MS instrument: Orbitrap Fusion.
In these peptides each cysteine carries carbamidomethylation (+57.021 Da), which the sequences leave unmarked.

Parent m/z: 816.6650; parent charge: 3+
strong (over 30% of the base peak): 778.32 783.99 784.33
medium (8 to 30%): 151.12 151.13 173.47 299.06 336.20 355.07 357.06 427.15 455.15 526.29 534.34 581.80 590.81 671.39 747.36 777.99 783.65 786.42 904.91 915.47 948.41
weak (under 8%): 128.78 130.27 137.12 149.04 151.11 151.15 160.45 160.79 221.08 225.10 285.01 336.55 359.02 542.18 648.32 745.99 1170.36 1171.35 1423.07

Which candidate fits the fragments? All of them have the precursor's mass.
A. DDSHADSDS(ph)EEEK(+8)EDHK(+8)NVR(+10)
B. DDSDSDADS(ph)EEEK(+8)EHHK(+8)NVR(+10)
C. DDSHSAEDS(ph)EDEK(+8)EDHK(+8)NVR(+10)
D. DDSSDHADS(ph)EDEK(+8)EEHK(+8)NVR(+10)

Answer: C (DDSHSAEDS(ph)EDEK(+8)EDHK(+8)NVR(+10)).

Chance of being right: 98%
Fragment annotation: precursor-H3PO4³⁺ 13C = 784.33, y19³⁺ = 778.32, precursor-H3PO4³⁺ = 783.99, y9²⁺ = 590.81, y16-H3PO4²⁺ = 948.41, y5²⁺ = 336.20, y5 = 671.39, y9-H2O²⁺ = 581.80, y8²⁺ = 526.29, y6 = 786.42, y7 = 915.47, y15-H3PO4²⁺ = 904.91, b4 = 455.15, y4 = 534.34, a4 = 427.15, y12-H3PO4²⁺ = 747.36, y10²⁺ = 648.32, b11-H3PO4 = 1170.36, b11-H3PO4 13C = 1171.35, b5 = 542.18